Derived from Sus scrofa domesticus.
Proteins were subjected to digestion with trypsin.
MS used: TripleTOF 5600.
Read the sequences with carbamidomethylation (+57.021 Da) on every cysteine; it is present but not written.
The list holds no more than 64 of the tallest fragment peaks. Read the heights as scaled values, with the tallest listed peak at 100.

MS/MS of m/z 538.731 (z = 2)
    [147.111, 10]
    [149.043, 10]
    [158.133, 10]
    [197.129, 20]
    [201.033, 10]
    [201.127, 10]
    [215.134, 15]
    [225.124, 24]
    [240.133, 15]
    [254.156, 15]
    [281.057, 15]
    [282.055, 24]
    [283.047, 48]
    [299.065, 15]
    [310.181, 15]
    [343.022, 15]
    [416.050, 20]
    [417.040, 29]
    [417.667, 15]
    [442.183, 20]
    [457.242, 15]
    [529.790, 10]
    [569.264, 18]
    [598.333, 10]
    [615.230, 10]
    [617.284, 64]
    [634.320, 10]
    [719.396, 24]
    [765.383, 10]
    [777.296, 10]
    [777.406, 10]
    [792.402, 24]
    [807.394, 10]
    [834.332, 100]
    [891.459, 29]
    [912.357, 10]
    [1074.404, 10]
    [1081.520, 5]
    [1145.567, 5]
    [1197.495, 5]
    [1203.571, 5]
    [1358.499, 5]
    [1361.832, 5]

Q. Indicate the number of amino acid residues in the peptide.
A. The peptide has 8 residues.

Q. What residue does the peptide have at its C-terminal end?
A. K, lysine.

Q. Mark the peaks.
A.
147.111: y1
310.181: y2
457.242: y3
617.284: y4
777.296: y5
834.332: y6
417.667: y6^2
225.124: b2-H2O
442.183: b4-H2O

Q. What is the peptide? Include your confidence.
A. ELGCCFYK
Confidence in the match: 0.99
Close rivals: none found

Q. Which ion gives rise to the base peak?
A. Ion: y6. m/z: 834.332. Corresponds to the last 6 residues (GCCFYK), charge 1+.